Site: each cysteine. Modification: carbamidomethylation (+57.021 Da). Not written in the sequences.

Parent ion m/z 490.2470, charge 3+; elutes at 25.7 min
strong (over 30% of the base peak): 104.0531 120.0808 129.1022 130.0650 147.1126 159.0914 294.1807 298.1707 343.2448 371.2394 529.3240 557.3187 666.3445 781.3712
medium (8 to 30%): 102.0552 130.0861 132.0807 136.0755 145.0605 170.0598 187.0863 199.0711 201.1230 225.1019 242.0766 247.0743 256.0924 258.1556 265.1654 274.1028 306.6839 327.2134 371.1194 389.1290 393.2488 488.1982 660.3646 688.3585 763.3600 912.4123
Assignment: RTLWMDGSEVFK - 0.99
Elemental formula: C66H101N17O19S
Calculated mass: 1467.7180 Da
Backbone bonds with an ion: 8 of 11
Protein: Beta-ketoacyl-[acyl-carrier-protein] synthase III (fabH, A3DDZ1)
Position in protein: 215-226
Species: Acetivibrio thermocellus
Fragment annotation:
- y1, 147.1126
- y2, 294.1807
- y3, 393.2488
- y6, 666.3445
- y7, 781.3712
- y8, 912.4123
- b2, 258.1556
- b3, 371.2394
- b4, 557.3187
- b5, 688.3585
- y1-H2O, 129.1022
- y1-NH3, 130.0861
- y7-H2O, 763.3600
- a3, 343.2448
- a4, 529.3240
- a5, 660.3646
- int. GS, 145.0605
- int. MD, 247.0743
- int. GSE-H2O, 256.0924
- int. GSE, 274.1028
- int. DGSE, 389.1290
- E immonium, 102.0552
- M immonium, 104.0531
- F immonium, 120.0808
- W immonium, 159.0914

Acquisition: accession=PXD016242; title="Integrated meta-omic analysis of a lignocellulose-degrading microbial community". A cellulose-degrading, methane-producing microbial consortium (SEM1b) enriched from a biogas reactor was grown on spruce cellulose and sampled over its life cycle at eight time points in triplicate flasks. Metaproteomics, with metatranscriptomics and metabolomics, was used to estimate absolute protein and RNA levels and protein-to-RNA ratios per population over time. Proteolysis: trypsin. How were the spectra acquired? On Q Exactive, using HCD.